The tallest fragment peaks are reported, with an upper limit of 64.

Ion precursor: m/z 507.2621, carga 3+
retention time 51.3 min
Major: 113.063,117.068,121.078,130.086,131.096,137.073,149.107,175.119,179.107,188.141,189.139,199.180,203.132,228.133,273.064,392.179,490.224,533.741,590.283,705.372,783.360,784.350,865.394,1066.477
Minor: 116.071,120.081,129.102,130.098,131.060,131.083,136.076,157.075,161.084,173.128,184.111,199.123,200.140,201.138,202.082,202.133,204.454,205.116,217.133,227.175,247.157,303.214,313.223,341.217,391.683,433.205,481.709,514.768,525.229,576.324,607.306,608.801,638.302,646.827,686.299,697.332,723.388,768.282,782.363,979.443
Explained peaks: 175.12 (y1); 303.21 (y2); 576.32 (y4); 705.37 (y5); 865.39 (y6); 433.21 (y6++); 979.44 (y7); 490.22 (y7++); 1066.48 (y8); 533.74 (y8++); 590.28 (y9++); 646.83 (y10++); 228.13 (b3); 341.22 (b4); 481.71 (y7-NH3++); 525.23 (y8-NH3++); 200.14 (a3); 313.22 (a4)
Top hit: GGILISNC[Carbamidomethyl]EC[Carbamidomethyl]LKR, 0.99
Monoisotopic mass: 1518.7647 Da | Error: -0.1 ppm | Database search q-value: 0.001 | Observed mass: 1518.764 Da | Stretches of unproven order: G1-I3, C10-L11

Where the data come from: Taxon: Anopheles gambiae str. PEST. The study asks which steroid hormones control female post-mating biology in Anopheles gambiae and identifies a male-specific ecdysteroid (3D20E) and its activating phosphatase. For proteomics, 15N-labelled virgin females were mated to unlabelled males, and female atria were collected at 3, 12 and 24 hours post-mating, alongside virgin atria and virgin male accessory glands, to identify male ejaculate proteins. Soluble (supernatant) and insoluble (pellet) fractions were analysed separately. Recorded for this sample: material: female atrium (lower reproductive tract); treatment: mated to unlabelled male; time: 24 hours post-mating; extract: pellet (insoluble fraction). Protease: trypsin. Spectra from Q Exactive HF, fragmentation method HCD.